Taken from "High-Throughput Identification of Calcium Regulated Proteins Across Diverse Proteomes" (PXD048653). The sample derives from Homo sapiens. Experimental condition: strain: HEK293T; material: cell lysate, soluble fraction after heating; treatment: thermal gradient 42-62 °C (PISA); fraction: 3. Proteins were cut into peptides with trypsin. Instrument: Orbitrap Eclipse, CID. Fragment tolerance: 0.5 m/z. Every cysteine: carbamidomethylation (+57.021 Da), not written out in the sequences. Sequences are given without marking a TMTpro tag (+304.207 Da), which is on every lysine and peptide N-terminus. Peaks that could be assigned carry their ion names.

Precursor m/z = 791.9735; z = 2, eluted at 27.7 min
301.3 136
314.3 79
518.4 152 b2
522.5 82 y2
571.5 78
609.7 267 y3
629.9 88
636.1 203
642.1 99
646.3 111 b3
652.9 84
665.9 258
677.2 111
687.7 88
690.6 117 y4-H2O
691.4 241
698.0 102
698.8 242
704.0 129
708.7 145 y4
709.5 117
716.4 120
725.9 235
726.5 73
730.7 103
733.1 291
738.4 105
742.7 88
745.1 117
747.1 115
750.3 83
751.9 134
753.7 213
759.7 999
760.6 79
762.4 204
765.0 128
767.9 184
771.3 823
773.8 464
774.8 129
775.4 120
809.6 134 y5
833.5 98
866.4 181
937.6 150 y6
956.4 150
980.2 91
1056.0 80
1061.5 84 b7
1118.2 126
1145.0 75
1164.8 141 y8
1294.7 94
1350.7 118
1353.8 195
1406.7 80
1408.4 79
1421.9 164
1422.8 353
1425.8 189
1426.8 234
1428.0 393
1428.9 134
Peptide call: NVQQTVSAK
How sure: probable, 90%
PTMs: only the fixed ones
Formula: C56[13C]14H121N15[15N]4O21
Monoisotopic mass: 1581.9336 Da
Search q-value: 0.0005
Protein: Mediator of RNA polymerase II transcription subunit 6 (MED6, O75586)
Residues: 228-236
Observed mass: 1581.932 Da
Residues whose order the peaks leave open: A8-K9